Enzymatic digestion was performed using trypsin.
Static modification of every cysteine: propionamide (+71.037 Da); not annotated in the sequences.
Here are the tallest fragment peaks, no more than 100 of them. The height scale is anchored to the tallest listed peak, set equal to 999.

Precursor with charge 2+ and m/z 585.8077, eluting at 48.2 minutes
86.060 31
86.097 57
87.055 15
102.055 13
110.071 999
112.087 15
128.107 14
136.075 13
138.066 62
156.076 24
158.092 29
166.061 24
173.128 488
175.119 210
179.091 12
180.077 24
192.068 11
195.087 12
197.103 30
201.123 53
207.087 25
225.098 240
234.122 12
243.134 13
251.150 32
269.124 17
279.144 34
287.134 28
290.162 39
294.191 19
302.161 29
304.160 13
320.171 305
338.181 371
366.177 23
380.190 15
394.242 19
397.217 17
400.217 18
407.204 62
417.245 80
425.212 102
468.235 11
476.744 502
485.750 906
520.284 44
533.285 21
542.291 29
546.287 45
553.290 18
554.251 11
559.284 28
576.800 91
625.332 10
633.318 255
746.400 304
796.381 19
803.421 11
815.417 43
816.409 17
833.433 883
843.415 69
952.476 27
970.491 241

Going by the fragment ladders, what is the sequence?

The precursor ion (m/z 585.8077, charge 2+) has a neutral mass of 1169.601 Da.

y series read C-terminus first; origin at water plus a proton (19.018):
y1 175.119: +156.101 = R
y2 304.160: +129.041 = E
y3 417.245: +113.085 = L/I
y4 546.287: +129.042 = E
y5 633.318: +87.031 = S
y6 746.400: +113.082 = L/I
y7 833.433: +87.033 = S
y8 970.491: +137.058 = H
Delta (MH+ - last y): 200.12 = a mass that would fit L/I + S, or T + V

b ladder from the N-terminus, baseline proton = 1.007:
b2 201.123: +200.116 = a mass that would fit L/I + S, or T + V
b3 338.181: +137.058 = H
b4 425.212: +87.031 = S
b6 625.332: +200.120 = a mass that would fit L/I + S, or T + V

That gives <gap 200.116>HSLSELER; these steps do not settle the rest. Mass does not tell L from I, so L stands for either.

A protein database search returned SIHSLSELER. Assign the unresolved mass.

- SI: calculated 200.116, observed 200.116
Calculated mass 1169.604 Da; observed 1169.601 Da.

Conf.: 99%
Explained peaks: 175.119 [y1], 304.160 [y2], 417.245 [y3], 546.287 [y4], 633.318 [y5], 746.400 [y6], 833.433 [y7], 970.491 [y8], 485.750 [y8^2], 542.291 [y9^2], 201.123 [b2], 338.181 [b3], 425.212 [b4], 625.332 [b6], 158.092 [y1-NH3], 287.134 [y2-NH3], 400.217 [y3-NH3], 815.417 [y7-H2O], 816.409 [y7-NH3], 952.476 [y8-H2O], 476.744 [y8-H2O^2], 533.285 [y9-H2O^2], 320.171 [b3-H2O], 407.204 [b4-H2O], 520.284 [b5-H2O], 173.128 [a2], 397.217 [a4], 576.800 [precursor-H2O^2], 197.103 [internal HS-CO], 207.087 [internal HS-H2O], 225.098 [internal HS], 243.134 [internal EL], 251.150 [internal IH], 86.097 [imm. L/I], 102.055 [imm. E], 110.071 [imm. H], 112.087 [imm. R-NH3]